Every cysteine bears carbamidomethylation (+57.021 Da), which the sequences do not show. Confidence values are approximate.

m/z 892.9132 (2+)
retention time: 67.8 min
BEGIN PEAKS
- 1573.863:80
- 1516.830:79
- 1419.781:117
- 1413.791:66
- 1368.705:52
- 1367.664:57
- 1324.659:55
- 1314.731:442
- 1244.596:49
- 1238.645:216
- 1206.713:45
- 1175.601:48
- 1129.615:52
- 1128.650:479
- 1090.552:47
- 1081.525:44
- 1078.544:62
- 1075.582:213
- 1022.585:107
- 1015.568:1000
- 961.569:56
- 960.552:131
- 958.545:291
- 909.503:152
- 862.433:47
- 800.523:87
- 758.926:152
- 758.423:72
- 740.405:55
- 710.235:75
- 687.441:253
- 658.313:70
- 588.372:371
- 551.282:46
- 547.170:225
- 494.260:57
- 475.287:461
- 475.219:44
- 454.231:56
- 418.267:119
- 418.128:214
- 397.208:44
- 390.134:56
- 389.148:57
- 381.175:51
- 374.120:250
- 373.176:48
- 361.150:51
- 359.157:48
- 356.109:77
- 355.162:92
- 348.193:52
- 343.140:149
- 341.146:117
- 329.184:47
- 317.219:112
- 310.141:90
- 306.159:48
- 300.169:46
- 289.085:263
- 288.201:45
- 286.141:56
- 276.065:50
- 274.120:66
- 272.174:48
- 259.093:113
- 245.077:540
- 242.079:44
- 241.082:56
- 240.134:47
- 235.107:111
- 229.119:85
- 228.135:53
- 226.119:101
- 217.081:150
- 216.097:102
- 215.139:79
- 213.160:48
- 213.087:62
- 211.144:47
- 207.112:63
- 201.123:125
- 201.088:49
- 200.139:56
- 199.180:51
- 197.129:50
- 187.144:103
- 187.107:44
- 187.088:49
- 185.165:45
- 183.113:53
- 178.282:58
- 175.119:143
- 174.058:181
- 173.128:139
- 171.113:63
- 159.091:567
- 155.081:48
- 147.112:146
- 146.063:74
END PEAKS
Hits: {"[Acetyl]-MDEEYDCIVLGTGLK": 0.99}
Modified residues: acetylation on the N-terminus
Precursor error: +6.2 ppm
Share of listed intensity explained: 31%
Backbone bonds with an ion: 13 of 14
Measured neutral mass: 1783.812 Da
Order not shown by the fragments: G13-L14
What each peak is: y(1) = 147.11, y(3) = 317.22, y(4) = 418.27, y(5) = 475.29, y(6) = 588.37, y(7) = 687.44, y(8) = 800.52, y(9) = 960.55, y(10) = 1075.58, y(11) = 1238.65, b(1) = 174.06, b(2) = 289.09, b(3) = 418.13, b(4) = 547.17, b(5) = 710.24, a(1) = 146.06, a(3) = 390.13, internal GTG = 216.10, internal LGTG = 329.18, internal DEE-H2O = 356.11, internal DEE = 374.12, internal DCI = 389.15

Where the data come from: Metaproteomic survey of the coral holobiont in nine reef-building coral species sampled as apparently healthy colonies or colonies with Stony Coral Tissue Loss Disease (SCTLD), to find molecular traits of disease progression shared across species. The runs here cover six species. Experimental condition: organism: Meandrina meandrites; material: coral nubbin (tissue with skeleton). Proteins were cut into peptides with trypsin. Acquisition instrument: Orbitrap Fusion Lumos.